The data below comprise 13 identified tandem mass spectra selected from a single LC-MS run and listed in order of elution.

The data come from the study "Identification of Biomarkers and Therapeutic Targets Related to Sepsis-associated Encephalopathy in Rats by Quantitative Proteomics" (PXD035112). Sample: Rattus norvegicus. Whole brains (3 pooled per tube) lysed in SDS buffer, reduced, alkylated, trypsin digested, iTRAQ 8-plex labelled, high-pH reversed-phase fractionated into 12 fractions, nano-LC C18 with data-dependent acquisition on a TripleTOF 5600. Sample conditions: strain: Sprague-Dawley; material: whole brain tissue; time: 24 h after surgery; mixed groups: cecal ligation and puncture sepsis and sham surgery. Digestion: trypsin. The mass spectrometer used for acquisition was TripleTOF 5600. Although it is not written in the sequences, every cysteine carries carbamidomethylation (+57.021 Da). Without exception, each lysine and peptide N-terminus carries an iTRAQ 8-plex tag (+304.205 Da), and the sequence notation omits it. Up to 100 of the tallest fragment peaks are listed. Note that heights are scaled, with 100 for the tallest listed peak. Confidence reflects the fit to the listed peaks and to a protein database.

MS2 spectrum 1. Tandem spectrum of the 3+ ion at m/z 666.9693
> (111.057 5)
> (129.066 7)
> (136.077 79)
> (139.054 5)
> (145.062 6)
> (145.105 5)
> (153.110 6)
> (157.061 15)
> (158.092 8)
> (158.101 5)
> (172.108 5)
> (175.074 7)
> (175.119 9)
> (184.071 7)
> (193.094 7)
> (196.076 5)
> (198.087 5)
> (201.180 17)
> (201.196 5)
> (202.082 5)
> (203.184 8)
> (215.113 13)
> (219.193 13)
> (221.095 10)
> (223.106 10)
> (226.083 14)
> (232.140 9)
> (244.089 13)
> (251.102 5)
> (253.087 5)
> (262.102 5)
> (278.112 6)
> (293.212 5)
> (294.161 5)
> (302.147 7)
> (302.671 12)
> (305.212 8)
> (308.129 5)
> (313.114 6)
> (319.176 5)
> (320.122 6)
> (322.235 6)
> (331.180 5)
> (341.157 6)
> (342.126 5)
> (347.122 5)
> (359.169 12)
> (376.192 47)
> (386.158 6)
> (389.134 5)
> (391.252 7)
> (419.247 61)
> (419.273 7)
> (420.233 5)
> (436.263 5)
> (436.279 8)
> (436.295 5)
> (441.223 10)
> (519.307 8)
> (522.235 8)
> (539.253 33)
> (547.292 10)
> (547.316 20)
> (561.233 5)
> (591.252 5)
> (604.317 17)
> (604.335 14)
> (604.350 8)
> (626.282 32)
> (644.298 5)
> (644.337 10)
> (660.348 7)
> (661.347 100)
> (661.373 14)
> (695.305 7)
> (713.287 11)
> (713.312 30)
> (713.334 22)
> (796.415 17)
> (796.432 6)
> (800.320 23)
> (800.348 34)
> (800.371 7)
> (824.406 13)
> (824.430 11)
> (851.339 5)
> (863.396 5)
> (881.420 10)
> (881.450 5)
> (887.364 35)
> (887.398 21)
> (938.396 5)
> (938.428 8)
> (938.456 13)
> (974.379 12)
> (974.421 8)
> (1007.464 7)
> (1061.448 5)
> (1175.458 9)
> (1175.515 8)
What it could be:
1) NQGGYGGSSSSSSYGSGR (near certain)
What each peak is:
y1: 175.119
y2: 232.140
y3: 319.176
y4: 376.192
y5: 539.253
y6: 626.282
y7: 713.312
y8: 800.348
y9: 887.398
y10: 974.421
y11: 1061.448
y13: 1175.515
b1: 419.247
b2: 547.316
b3: 604.335
b4: 661.347
b5: 824.430
b6: 881.450
b7: 938.456
y1-NH3: 158.092
y2-NH3: 215.113
y3-NH3: 302.147
y4-NH3: 359.169
y5-NH3: 522.235
y7-H2O: 695.305
b4-NH3: 644.337
internal GS: 145.062
internal GGS-H2O: 184.071
internal GGS: 202.082
internal SY-CO: 223.106
internal SY: 251.102
internal SSS: 262.102
internal GGY: 278.112
imm Y: 136.077
tag ion: 305.212

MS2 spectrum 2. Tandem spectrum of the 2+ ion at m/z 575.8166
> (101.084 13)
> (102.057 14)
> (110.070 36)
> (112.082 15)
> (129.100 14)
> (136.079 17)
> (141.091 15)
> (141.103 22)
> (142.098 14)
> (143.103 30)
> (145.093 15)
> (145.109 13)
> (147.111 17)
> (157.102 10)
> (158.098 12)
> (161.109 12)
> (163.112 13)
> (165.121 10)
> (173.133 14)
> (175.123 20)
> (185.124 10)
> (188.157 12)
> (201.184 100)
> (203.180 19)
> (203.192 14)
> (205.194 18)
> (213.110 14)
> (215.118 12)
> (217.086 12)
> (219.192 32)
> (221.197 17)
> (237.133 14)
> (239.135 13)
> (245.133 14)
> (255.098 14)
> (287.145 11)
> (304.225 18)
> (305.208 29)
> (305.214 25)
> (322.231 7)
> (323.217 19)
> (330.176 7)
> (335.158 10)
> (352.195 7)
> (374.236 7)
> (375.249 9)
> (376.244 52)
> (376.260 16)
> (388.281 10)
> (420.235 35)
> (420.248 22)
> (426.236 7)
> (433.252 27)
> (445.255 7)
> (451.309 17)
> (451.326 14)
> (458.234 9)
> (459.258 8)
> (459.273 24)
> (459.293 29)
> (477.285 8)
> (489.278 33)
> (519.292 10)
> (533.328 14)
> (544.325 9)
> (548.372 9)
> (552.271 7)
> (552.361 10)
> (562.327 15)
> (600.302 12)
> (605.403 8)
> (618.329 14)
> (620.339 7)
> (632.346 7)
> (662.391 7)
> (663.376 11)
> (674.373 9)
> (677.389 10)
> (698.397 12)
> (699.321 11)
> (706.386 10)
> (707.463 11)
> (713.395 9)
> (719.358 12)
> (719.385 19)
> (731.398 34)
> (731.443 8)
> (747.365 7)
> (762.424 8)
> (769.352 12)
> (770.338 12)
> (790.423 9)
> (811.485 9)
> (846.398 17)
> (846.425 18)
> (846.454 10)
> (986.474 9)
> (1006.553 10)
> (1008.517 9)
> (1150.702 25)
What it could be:
1) DLEGAVSR (very likely)
What each peak is:
y5: 489.278
y6: 618.329
y7: 731.398
b1: 420.235
b2: 533.328
b4: 719.385
b5: 790.423
y6-H2O: 600.302
y7-H2O: 713.395
a5: 762.424
tag ion: 305.214

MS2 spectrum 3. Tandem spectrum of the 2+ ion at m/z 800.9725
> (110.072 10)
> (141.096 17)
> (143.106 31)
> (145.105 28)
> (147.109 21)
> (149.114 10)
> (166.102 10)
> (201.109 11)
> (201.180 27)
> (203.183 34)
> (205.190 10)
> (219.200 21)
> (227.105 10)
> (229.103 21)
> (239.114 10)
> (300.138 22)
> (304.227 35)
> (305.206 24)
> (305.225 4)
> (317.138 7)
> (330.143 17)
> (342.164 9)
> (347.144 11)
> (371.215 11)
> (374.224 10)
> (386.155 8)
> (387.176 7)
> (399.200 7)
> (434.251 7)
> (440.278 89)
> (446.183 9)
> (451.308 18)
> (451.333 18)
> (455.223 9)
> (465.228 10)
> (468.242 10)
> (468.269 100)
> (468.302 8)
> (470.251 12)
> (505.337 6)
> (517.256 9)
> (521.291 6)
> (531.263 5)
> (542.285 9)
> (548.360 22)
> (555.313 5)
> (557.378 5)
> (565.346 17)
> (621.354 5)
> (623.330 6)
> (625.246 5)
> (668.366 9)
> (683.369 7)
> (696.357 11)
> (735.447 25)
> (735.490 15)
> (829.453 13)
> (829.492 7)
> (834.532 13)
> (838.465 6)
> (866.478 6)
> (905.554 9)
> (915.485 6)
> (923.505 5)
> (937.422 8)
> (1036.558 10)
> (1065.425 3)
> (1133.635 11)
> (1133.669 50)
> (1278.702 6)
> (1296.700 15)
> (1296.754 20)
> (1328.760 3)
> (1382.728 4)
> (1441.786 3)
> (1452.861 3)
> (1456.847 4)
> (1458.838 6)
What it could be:
1) YPMAVGLNK (near certain)
What each peak is:
y5: 834.532
y6: 905.554
y8: 1133.669
b1: 468.269
b3: 696.357
b5: 866.478
b6: 923.505
a1: 440.278
a3: 668.366
internal PMA: 300.138

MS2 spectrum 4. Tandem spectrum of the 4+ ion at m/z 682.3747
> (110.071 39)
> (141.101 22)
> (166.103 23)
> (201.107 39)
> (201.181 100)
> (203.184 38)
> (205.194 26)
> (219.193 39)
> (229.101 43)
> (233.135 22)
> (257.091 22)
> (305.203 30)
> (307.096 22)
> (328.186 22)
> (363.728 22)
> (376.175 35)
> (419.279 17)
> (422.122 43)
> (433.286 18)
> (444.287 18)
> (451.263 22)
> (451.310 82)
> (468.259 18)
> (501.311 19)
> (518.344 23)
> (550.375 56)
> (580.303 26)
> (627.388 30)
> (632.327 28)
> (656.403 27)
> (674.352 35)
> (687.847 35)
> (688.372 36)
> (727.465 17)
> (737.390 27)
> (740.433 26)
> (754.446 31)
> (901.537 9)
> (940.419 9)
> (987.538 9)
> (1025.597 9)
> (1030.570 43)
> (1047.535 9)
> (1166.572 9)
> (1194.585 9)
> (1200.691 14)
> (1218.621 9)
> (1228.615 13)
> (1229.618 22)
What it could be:
1) RGHVFEESQVAGTPMFVVK (very likely)
What each peak is:
y1: 451.310
y2: 550.375
b2: 518.344
b4: 754.446
b5: 901.537
b5²⁺: 451.263
b6: 1030.570
b7²⁺: 580.303
b9²⁺: 687.847
b10²⁺: 737.390
b2-NH3: 501.311
b8-H2O: 1228.615
b8-NH3: 1229.618
a3: 627.388
imm H: 110.071

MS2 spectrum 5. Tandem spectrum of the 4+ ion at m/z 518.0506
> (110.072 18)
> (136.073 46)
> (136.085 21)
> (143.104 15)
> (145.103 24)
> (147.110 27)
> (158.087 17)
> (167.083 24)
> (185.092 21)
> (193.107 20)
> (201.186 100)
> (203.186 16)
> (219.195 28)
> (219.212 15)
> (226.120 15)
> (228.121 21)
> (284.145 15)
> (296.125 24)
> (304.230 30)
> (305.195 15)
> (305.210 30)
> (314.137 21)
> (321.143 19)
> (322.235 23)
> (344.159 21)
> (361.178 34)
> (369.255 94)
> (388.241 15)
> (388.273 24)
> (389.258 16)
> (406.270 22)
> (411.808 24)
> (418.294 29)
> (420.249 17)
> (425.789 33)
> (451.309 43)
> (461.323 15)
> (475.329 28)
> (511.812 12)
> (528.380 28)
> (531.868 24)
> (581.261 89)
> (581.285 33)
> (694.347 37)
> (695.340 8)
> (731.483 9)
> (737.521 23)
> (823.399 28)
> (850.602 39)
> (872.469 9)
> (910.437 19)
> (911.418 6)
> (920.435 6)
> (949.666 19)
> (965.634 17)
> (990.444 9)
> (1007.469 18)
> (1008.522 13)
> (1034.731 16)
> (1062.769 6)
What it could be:
1) KLVIPSELGYGER (near certain)
What each peak is:
y3: 361.178
y5: 581.261
y6: 694.347
y7: 823.399
y8: 910.437
y9: 1007.469
b1: 737.521
b1²⁺: 369.255
b2: 850.602
b3: 949.666
b3²⁺: 475.329
b4: 1062.769
y3-NH3: 344.159
y9-NH3: 990.444
imm Y: 136.073
tag ion: 305.210

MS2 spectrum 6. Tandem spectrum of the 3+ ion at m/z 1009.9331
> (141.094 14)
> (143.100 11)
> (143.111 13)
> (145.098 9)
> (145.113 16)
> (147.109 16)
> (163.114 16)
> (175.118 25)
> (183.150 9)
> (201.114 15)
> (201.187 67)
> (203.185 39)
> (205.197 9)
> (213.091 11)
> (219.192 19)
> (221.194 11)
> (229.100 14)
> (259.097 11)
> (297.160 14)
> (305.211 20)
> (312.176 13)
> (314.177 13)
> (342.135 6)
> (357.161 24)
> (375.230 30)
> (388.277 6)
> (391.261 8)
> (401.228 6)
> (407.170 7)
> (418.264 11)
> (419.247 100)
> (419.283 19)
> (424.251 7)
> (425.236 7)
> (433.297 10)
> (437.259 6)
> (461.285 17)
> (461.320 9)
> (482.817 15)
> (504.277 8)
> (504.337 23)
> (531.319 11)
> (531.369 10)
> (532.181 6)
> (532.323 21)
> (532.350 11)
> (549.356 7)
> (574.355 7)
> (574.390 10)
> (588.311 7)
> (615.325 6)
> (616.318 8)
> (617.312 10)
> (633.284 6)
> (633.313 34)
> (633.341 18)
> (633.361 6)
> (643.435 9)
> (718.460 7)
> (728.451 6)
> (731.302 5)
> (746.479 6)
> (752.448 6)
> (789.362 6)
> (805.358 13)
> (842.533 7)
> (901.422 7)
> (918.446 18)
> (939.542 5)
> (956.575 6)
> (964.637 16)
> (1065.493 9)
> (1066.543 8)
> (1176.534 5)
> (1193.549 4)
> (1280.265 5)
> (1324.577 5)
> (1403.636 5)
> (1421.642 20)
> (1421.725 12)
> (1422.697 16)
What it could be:
1) NLKPIKPMQFLGDEETVR (very likely)
What each peak is:
y1: 175.118
y3: 375.230
y4: 504.277
y5: 633.313
y7: 805.358
y8: 918.446
y9: 1065.493
y10: 1193.549
y12: 1421.642
b1: 419.247
b2: 532.350
b3: 964.637
b3²⁺: 482.817
y6-NH3: 731.302
y8-NH3: 901.422
y10-NH3: 1176.534
y12-H2O: 1403.636
a1: 391.261
a2: 504.337
tag ion: 305.211

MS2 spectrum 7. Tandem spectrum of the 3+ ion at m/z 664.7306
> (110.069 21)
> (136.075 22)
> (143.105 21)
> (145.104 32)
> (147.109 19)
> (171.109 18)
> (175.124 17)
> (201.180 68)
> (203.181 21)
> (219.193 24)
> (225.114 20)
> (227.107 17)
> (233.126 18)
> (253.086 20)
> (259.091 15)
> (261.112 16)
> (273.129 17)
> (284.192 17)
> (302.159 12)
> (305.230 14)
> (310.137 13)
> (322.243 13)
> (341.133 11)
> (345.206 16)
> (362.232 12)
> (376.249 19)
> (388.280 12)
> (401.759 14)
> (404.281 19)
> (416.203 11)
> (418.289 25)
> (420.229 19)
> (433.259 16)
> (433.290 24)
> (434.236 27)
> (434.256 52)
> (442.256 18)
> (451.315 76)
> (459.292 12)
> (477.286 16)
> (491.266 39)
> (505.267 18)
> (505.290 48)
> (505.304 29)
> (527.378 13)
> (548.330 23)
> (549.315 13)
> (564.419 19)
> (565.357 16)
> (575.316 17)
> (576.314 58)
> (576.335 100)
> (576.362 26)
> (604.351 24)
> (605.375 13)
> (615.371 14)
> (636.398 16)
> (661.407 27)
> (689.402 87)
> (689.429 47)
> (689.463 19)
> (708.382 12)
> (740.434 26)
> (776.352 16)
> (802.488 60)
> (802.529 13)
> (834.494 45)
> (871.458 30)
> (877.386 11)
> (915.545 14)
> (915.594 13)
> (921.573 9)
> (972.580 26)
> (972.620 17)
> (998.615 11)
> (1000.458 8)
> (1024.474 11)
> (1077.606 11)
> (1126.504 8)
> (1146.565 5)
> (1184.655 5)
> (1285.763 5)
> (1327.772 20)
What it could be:
1) EAALILGVSPTANK (near certain)
What each peak is:
y1: 451.315
y2: 565.357
y3: 636.398
y5: 834.494
y8: 1077.606
b1: 434.256
b2: 505.290
b3: 576.335
b4: 689.402
b5: 802.488
b6: 915.594
b7: 972.620
y10-H2O: 1285.763
a2: 477.286
a3: 548.330

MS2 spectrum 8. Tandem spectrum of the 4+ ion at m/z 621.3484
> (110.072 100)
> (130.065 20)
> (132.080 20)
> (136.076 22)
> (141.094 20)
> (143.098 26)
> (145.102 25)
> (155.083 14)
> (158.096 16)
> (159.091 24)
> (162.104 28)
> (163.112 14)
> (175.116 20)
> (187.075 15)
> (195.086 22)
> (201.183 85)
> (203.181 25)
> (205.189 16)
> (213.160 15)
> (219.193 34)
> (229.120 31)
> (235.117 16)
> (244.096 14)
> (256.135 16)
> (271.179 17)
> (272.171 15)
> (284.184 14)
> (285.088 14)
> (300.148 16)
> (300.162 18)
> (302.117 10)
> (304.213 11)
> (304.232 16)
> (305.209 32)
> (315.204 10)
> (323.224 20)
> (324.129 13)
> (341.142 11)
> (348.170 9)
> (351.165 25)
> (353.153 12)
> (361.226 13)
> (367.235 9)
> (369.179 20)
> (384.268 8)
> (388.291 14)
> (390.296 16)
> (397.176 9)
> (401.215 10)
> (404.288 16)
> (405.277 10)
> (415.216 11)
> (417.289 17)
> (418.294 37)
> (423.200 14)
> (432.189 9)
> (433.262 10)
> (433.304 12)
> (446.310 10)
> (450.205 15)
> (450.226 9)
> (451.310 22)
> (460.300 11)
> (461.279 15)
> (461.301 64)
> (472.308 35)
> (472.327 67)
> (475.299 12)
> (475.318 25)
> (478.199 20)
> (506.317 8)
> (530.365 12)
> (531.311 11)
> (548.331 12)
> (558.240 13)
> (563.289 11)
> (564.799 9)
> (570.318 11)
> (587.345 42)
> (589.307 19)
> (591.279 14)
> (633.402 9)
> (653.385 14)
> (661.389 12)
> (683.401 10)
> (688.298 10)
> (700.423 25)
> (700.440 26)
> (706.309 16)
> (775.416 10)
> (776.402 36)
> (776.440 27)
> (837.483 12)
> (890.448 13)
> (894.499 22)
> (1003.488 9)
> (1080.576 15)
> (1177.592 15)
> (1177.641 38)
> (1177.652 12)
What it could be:
1) LGWDPKPGEGHLDALLR (near certain)
What each peak is:
y1: 175.116
y4: 472.327
y5: 587.345
y6: 700.440
y7: 837.483
y8: 894.499
y10: 1080.576
y11: 1177.641
y11²⁺: 589.307
b1: 418.294
b2: 475.318
b3: 661.389
b6²⁺: 653.385
y2-NH3: 271.179
y3-NH3: 384.268
y5-NH3: 570.318
y6-NH3: 683.401
a1: 390.296
a3: 633.402
internal EGH: 324.129
internal PGEG: 341.142
internal PGEGH: 478.199
internal PGEGHL: 591.279
imm H: 110.072
imm W: 159.091
tag ion: 305.209

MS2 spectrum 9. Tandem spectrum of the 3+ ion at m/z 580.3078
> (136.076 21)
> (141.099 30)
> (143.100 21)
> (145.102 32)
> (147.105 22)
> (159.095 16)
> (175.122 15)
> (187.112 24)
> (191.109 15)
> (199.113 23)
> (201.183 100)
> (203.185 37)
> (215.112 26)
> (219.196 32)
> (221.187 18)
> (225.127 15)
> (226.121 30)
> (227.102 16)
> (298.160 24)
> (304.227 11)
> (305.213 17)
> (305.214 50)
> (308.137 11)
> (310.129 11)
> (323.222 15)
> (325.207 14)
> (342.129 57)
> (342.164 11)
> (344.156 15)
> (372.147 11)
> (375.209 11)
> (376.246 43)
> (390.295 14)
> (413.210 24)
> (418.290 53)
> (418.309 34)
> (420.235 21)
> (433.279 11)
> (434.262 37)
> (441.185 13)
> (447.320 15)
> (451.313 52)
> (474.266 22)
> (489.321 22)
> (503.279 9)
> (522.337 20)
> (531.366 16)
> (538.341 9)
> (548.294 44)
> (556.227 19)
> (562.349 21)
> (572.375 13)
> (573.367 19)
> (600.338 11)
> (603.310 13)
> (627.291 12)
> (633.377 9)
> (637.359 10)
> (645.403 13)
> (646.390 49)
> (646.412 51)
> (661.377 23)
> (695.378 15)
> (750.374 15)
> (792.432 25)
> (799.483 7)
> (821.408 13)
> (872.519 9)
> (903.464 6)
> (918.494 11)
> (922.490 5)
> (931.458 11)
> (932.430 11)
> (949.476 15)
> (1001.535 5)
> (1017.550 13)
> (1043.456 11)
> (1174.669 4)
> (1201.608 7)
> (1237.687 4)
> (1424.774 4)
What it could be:
1) ENLEQAFEVAER (very likely)
What each peak is:
y1: 175.122
y4: 474.266
y5: 603.310
y6: 750.374
y7: 821.408
y8: 949.476
b1: 434.262
b2: 548.294
b3: 661.377
b5: 918.494
y8-H2O: 931.458
y8-NH3: 932.430
a3: 633.377
tag ion: 305.213

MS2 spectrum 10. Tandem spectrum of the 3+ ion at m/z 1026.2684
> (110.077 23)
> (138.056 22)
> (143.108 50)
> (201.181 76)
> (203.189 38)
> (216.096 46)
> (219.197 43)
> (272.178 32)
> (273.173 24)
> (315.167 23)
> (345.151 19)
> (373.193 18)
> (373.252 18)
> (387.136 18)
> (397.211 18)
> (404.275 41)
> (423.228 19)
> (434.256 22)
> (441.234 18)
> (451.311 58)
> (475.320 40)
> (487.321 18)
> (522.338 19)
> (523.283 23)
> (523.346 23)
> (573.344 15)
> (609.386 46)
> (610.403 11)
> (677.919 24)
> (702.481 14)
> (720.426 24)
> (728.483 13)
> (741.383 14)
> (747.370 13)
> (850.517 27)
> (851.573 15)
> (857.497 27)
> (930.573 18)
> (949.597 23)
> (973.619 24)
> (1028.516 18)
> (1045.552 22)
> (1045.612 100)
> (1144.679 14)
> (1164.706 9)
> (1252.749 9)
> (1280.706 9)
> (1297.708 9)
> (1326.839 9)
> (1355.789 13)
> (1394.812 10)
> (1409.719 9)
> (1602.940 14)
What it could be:
1) VALRGEDVPLTEQTVSQVLQSAK (very likely)
What each peak is:
y1: 451.311
y3: 609.386
y5: 850.517
y6: 949.597
y8: 1164.706
b1: 404.275
b2: 475.320
b6: 930.573
b7: 1045.612
b8: 1144.679
y4-NH3: 720.426
internal VSQ: 315.167
internal PLTE: 441.234

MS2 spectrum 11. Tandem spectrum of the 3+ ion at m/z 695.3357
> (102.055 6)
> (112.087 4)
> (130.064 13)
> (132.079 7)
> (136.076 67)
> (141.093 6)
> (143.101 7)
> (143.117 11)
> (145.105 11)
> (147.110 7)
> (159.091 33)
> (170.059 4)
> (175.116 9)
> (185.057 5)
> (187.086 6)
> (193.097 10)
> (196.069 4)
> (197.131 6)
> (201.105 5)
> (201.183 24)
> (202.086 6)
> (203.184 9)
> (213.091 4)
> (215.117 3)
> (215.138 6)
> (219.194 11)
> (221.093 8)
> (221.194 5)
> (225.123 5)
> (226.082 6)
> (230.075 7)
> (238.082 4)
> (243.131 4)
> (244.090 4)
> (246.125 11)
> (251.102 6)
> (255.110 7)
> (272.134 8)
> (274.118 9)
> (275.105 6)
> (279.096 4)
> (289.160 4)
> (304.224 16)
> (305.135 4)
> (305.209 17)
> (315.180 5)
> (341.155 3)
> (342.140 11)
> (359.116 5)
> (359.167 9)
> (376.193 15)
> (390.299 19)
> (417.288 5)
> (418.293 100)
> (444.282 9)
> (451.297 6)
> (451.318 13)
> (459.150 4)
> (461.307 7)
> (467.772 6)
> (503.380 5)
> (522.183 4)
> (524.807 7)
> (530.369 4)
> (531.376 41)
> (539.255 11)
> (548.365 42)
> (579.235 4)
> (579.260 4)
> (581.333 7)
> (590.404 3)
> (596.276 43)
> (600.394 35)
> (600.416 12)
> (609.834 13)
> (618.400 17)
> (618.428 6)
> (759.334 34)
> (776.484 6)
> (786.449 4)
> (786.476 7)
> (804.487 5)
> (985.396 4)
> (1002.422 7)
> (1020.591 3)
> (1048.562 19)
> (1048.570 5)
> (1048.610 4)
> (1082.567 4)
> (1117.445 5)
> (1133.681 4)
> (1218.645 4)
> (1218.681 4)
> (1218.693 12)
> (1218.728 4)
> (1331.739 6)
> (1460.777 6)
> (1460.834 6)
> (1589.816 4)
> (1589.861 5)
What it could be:
1) LISWYDNEYGYSNR (near certain)
What each peak is:
y1: 175.116
y2: 289.160
y3: 376.193
y4: 539.255
y5: 596.276
y6: 759.334
y8: 1002.422
y9: 1117.445
b1: 418.293
b2: 531.376
b4: 804.487
b6: 1082.567
y2-NH3: 272.134
y3-NH3: 359.167
y8-NH3: 985.396
b3-H2O: 600.394
b4-H2O: 786.476
a1: 390.299
a2: 503.380
internal NE-H2O: 226.082
internal DN: 230.075
internal NE: 244.090
internal YS: 251.102
internal SW: 274.118
internal YD: 279.096
internal DNE: 359.116
internal YDNE: 522.183
imm E: 102.055
imm R-NH3: 112.087
imm Y: 136.076
imm W: 159.091
tag ion: 305.209

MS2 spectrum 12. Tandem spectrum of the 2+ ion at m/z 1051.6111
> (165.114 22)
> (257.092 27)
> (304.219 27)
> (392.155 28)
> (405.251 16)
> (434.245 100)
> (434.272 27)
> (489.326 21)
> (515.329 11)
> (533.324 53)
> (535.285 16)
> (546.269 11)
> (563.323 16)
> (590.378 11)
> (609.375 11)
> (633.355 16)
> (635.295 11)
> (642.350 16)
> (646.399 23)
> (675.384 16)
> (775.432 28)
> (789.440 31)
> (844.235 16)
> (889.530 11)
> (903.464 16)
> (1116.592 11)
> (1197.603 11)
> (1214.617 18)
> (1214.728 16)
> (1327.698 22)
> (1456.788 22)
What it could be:
1) EVIELPLTNPELFQR (very likely)
What each peak is:
y4: 563.323
y6: 789.440
y7: 903.464
y12: 1456.788
b2: 533.324
b3: 646.399
y10-NH3: 1197.603

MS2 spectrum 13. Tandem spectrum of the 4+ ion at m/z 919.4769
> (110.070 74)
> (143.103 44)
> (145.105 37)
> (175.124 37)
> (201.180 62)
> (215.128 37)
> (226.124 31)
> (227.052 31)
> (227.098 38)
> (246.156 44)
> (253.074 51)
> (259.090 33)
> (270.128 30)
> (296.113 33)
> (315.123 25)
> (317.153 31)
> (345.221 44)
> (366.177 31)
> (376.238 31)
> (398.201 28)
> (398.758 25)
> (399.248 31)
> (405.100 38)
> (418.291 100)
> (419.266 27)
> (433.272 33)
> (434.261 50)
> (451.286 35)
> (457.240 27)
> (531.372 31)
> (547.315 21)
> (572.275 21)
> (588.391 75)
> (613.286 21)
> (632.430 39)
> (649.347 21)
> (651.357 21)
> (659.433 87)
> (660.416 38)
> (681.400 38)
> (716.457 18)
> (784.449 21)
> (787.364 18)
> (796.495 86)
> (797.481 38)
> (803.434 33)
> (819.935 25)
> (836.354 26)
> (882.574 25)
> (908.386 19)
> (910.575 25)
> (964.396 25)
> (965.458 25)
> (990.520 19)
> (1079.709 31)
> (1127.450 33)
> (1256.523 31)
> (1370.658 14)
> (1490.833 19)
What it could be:
1) ILGAHILGPGAGEM(+15.99)VNEAALALEYGASCEDVAR (very likely)
What each peak is:
y2: 246.156
y3: 345.221
y7: 836.354
y9: 964.396
y10: 1127.450
y11: 1256.523
b1: 418.291
b2: 531.372
b3: 588.391
b4: 659.433
b5: 796.495
b5²⁺: 398.758
b8: 1079.709
b12²⁺: 681.400
b13: 1490.833
b17²⁺: 990.520
y5-NH3: 572.275
imm H: 110.070